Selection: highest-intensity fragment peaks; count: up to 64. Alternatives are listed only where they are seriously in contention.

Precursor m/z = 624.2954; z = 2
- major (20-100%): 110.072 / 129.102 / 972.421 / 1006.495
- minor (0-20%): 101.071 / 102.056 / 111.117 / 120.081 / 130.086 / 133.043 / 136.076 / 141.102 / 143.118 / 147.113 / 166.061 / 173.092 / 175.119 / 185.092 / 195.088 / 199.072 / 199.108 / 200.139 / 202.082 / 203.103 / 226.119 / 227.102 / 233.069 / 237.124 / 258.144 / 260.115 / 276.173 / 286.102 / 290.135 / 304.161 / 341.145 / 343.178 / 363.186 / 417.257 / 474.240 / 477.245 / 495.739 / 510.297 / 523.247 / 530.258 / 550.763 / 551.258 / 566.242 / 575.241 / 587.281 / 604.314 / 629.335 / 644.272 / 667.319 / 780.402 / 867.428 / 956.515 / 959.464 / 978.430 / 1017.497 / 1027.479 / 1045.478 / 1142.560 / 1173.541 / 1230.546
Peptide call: FKGDRPPC[+57.0215]SPS (near certain, 99%)
Modified residues: carbamidomethylation on C8 | Elemental formula: C53H82N16O17S | Calculated monoisotopic mass: 1246.5765 Da | Backbone bonds with an ion: 6 of 10 | From protein: Polypyrimidine tract-binding protein 3 (Ptbp3, Q8BHD7) | Residues: 19-29 | Precursor neutral mass: 1246.576 Da | Order not fixed by the main ion series: G3-R5, P6-C8
Annotated peaks:
  120.081 immonium F
  133.043 immonium C(cam)
  185.092 y2-H2O
  203.103 y2
  276.173 b2
  290.135 y3
  523.247 b9++
  550.763 y10++
  604.314 b5
  644.272 y6
  972.421 y9
  1017.497 a9
  1027.479 b9-H2O
  1045.478 b9
  1142.560 b10

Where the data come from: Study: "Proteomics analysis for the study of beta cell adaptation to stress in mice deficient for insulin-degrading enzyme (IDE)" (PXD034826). The origin of the sample is Mus musculus. Sample conditions: strain: NOD; material: pancreatic islets. Cleavage enzyme: trypsin. Instrument: timsTOF. Where isotope peaks gave a fragment's charge, it was converted to its singly charged m/z.